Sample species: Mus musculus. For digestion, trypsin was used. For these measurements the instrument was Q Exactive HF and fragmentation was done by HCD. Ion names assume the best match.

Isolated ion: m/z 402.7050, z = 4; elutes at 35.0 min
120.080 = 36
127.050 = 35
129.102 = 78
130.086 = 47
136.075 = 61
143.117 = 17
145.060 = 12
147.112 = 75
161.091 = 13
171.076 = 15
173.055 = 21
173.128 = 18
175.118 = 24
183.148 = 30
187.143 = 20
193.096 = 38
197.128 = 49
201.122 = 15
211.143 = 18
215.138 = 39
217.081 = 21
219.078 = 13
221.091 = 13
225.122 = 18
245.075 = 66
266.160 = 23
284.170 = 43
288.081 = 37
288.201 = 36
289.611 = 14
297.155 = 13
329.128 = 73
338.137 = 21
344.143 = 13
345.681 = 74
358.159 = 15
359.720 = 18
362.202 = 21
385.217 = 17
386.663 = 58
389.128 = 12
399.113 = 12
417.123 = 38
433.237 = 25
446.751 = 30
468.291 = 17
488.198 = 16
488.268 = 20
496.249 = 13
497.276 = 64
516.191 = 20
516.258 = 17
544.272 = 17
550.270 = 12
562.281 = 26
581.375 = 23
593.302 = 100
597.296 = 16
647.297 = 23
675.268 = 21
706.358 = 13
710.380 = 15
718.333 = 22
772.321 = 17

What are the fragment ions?
| m/z | ion |
|---|---|
| 147.112 | y1 |
| 284.170 | y2 |
| 468.291 | y4 |
| 581.375 | y5 |
| 359.720 | y6^2+ |
| 446.751 | y8^2+ |
| 497.276 | y9^2+ |
| 173.055 | b2 |
| 288.081 | b3 |
| 417.123 | b4 |
| 516.191 | b5 |
| 129.102 | y1-H2O |
| 130.086 | y1-NH3 |
| 266.160 | y2-H2O |
| 488.268 | y9-H2O^2+ |
| 399.113 | b4-H2O |
| 145.060 | a2 |
| 389.128 | a4 |
| 488.198 | a5 |
| 344.143 | internal DEV |

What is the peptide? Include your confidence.
1. GDDEVVTSSHLAIHK, probability 99%

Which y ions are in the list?
y1, y2, y4, y5, y6, y8 and y9.

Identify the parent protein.
Titin (Ttn, A2ASS6), residues 20724 to 20738.

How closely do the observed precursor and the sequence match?
Calc. m/z 402.7061, error -2.6 ppm.

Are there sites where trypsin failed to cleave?
No.